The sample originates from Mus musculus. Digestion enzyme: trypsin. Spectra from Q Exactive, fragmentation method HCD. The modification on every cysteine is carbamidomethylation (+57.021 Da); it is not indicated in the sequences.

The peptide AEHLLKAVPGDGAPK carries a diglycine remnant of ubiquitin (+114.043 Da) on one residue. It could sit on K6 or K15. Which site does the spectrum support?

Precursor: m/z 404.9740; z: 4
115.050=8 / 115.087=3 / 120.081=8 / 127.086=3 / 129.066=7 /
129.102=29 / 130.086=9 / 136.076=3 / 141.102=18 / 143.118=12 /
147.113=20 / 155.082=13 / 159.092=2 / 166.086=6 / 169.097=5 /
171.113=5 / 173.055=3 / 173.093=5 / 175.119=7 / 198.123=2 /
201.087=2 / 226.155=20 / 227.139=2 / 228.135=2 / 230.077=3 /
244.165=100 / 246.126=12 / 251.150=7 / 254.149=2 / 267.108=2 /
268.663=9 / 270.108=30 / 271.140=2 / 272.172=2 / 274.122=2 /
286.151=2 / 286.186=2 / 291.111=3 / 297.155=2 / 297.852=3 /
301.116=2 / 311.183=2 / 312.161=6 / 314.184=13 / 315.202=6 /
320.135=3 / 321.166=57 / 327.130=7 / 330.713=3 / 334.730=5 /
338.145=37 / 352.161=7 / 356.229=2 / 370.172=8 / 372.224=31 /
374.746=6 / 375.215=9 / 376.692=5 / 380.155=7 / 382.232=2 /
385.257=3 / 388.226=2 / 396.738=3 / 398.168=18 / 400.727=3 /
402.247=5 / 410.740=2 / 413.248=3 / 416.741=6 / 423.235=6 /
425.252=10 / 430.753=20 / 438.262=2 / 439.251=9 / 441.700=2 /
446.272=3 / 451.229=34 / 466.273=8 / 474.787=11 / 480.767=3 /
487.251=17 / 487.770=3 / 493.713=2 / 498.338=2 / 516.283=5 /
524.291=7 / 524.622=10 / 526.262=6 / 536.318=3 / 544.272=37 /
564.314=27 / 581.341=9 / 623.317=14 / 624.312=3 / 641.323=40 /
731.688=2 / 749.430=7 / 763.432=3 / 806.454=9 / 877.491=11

Site: K6. Peptide: AEHLLK(+114.04)AVPGDGAPK. What is seen for y2 at 244.165, y7++ at 321.166 and y7 at 641.323 fits K6 and does not fit K15.

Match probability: 0.99
Assignments:
127.09	int(PG-CO)
129.07	int(GA)
129.10	y1-H2O
130.09	y1-NH3
141.10	int(AP-CO)
143.12	int(AV-CO)
147.11	y1
155.08	int(PG)
169.10	int(AP)
171.11	int(AV)
173.06	int(GD)
173.09	a2
201.09	b2
226.16	y2-H2O
227.14	y2-NH3
230.08	int(GDG)
244.17	y2
251.15	int(HL)
254.15	int(VPG)
267.11	int(EH)
270.11	int(PGD)
286.19	int(K(+114.04)A-CO)
301.12	int(GDGA)
312.16	y7-H2O++
314.18	int(K(+114.04)A)
315.20	y3
320.14	b3-H2O
321.17	y7++
327.13	int(PGDG)
338.15	b3
356.23	int(LK(+114.04))
372.22	y4
398.17	int(PGDGA)
413.25	int(K(+114.04)AV)
423.24	a4
439.25	b7++
451.23	b4
487.25	y5
526.26	y6-H2O
536.32	a5
544.27	y6
564.31	b5
623.32	y7-H2O
641.32	y7
806.45	b6
877.49	b7